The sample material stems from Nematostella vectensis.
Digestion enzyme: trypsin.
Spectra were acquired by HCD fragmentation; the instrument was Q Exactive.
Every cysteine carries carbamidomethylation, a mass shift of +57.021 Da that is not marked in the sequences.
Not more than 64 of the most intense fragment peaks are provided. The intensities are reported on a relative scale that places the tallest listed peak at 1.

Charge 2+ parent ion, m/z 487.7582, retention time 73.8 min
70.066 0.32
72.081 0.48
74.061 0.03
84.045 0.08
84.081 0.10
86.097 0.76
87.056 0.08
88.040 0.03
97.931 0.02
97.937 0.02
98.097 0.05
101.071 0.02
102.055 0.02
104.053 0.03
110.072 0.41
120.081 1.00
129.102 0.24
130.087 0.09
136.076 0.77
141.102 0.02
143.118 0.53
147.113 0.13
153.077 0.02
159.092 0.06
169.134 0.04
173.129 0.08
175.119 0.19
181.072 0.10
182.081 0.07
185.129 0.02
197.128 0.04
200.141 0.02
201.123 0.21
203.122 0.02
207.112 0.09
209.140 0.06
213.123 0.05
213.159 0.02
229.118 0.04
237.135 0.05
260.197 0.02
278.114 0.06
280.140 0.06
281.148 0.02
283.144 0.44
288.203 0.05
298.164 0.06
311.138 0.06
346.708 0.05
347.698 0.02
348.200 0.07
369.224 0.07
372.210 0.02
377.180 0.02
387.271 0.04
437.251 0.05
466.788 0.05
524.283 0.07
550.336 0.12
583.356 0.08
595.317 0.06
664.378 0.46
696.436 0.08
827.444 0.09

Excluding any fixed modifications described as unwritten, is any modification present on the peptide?
No modification to report.

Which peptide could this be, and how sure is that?
FYNYVLR
Confidence: near certain, 99%

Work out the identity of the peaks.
[(120.081, "imm F"), (136.076, "imm Y"), (86.097, "imm L/I"), (72.081, "imm V"), (664.378, "y5"), (283.144, "a2"), (175.119, "y1"), (550.336, "y4"), (827.444, "y6"), (87.056, "imm N"), (311.138, "b2"), (278.114, "int. YN"), (288.203, "y2"), (387.271, "y3"), (213.159, "int. VL"), (377.180, "int. NYV")]

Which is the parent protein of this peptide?
Sulfatase N-terminal domain-containing protein (NEMVEDRAFT_v1g230697, A7SQ38), residues 119 to 125.

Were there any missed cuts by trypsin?
Zero.